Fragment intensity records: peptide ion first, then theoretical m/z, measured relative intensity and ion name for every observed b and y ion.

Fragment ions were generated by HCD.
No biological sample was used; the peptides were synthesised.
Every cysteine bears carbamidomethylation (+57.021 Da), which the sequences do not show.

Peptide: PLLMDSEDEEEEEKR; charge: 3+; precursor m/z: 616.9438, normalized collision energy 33
175.119 28 y1
211.144 100 b2
216.632 1 y3²⁺
303.214 34 y2
324.228 35 b3
345.674 4 y5²⁺
410.196 5 y6²⁺
432.257 19 y3
455.269 7 b4
474.717 6 y7²⁺
532.231 11 y8²⁺
561.299 32 y4
570.296 13 b5
596.752 6 y9²⁺
640.268 35 y10²⁺
657.328 4 b6
690.342 44 y5
697.781 42 y11²⁺
763.302 55 y12²⁺
786.370 4 b7
819.384 38 y6
819.844 54 y13²⁺
876.386 14 y14²⁺
901.397 14 b8
948.427 25 y7
1030.440 4 b9
1063.454 37 y8
1159.482 1 b10
1192.496 12 y9
1279.528 17 y10
1394.555 28 y11
1525.596 9 y12

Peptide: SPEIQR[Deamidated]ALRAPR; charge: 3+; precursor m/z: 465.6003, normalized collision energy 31
175.119 3 y1
185.092 21 b2
272.172 2 y2
306.701 1 y5²⁺
314.135 15 b3
342.219 8 y6²⁺
343.209 4 y3
420.762 10 y7²⁺
427.219 1 b4
484.791 48 y8²⁺
541.333 91 y9²⁺
605.854 100 y10²⁺
610.841 3 b11²⁺
654.381 12 y11²⁺

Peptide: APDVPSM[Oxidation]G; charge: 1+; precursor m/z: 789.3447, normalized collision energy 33
169.097 3 b2
223.075 20 y2
284.124 30 b3
310.107 17 y3
383.193 13 b4
407.159 100 y4
480.245 2 b5
506.228 5 y5
567.277 1 b6
718.308 3 y7

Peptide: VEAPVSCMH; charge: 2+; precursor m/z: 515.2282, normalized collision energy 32
156.077 24 y1
229.118 100 b2
287.117 11 y2
300.155 14 b3
365.654 66 y6²⁺
401.173 8 y7²⁺
447.148 12 y3
534.180 55 y4
633.248 29 y5
730.301 73 y6
801.338 40 y7
930.381 6 y8

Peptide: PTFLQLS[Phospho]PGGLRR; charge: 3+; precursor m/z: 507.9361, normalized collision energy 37
175.119 80 y1
199.108 71 b2
328.204 100 y6²⁺
331.220 5 y2
346.176 30 b3
459.260 10 b4
501.326 5 y4
558.347 11 y5
587.319 6 b5
588.816 5 y10²⁺
655.400 61 y6
662.350 3 y11²⁺

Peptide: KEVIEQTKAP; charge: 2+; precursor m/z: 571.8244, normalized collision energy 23
116.071 15 y1
187.108 16 y2
357.213 3 b3
470.297 3 b4
478.774 8 b8²⁺
514.293 100 b9²⁺
544.309 2 y5
599.340 2 b5
828.446 5 b7
885.504 3 y8
956.541 16 b8
1014.547 5 y9
1027.578 11 b9

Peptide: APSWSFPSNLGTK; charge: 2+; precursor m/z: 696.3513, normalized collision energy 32
147.113 5 y1
169.097 26 b2
248.160 3 y2
256.129 21 b3
305.182 12 y3
358.701 3 y7²⁺
418.266 8 y4
432.235 1 y8²⁺
442.208 6 b4
529.241 4 b5
532.309 6 y5
568.790 1 y10²⁺
619.341 7 y6
660.833 15 y12²⁺
676.309 3 b6
716.394 100 y7
863.462 36 y8
950.494 58 y9
1136.573 17 y10
1223.605 27 y11

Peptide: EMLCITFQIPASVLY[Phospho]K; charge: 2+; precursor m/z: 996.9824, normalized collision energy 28
147.113 1 y1
261.090 15 b2
374.174 8 b3
390.142 15 y2
503.227 20 y3
534.205 11 b4
602.295 7 y4
647.289 6 b5
689.327 11 y5
748.337 5 b6
760.364 4 y6
857.417 100 y7
895.405 4 b7
932.461 1 y15²⁺
970.501 26 y8
1023.464 6 b8
1098.559 1 y9
1136.548 3 b9
1245.628 22 y10
1346.676 33 y11
1459.760 10 y12
1619.790 4 y13

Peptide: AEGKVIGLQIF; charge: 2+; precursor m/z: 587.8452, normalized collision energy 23
166.086 18 y1
201.087 9 b2
279.170 51 y2
384.734 1 b8²⁺
386.203 3 b4
407.229 12 y3
448.764 53 b9²⁺
485.272 8 b5
487.805 1 y9²⁺
505.306 42 b10²⁺
520.313 2 y4
552.327 1 y10²⁺
577.334 11 y5
598.356 36 b6
655.377 5 b7
690.419 4 y6
768.461 24 b8
789.487 1 y7
896.520 100 b9
974.603 11 y9
1009.604 12 b10

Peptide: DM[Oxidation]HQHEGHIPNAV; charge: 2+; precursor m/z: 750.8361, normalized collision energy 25
303.166 2 y3
400.129 2 b3
400.219 100 y4
494.688 5 b8²⁺
513.303 8 y5
528.187 4 b4
551.230 9 b9²⁺
599.757 3 b10²⁺
619.805 13 y11²⁺
650.362 1 y6
656.778 15 b11²⁺
665.246 3 b5
692.297 32 b12²⁺
693.323 12 y12²⁺
707.383 3 y7
794.289 5 b6
836.426 3 y8
851.310 2 b7
973.485 5 y9
988.369 15 b8
1101.453 67 b9

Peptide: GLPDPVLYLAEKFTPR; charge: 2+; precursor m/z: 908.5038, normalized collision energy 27
171.113 1 b2
272.172 3 y2
373.219 3 y3
520.288 4 y4
579.314 3 b6
648.383 3 y5
692.398 3 b7
717.411 52 y12²⁺
777.425 3 y6
823.451 100 y14²⁺
848.462 10 y7
855.461 3 b8
961.547 10 y8
968.545 1 b9
1124.610 16 y9
1237.694 10 y10
1433.815 10 y12
1645.895 3 y14

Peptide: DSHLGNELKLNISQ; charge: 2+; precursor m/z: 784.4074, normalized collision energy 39
147.076 20 y1
234.108 25 y2
340.125 100 b3
347.193 1 y3
453.209 21 b4
510.231 9 b5
554.293 2 b10²⁺
611.315 2 b11²⁺
624.274 12 b6
702.414 4 y6
753.316 31 b7
866.400 21 b8
994.495 5 b9
1107.579 2 b10
1115.605 2 y10
1221.622 2 b11

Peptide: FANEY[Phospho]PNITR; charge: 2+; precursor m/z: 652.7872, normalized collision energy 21
175.119 6 y1
219.113 16 b2
276.167 11 y2
333.156 15 b3
462.198 12 b4
486.713 1 y7²⁺
543.734 100 y8²⁺
579.253 19 y9²⁺
600.346 60 y5
705.228 31 b5
843.376 32 y6
972.419 17 y7
1029.408 5 b8
1086.462 17 y8
1157.499 2 y9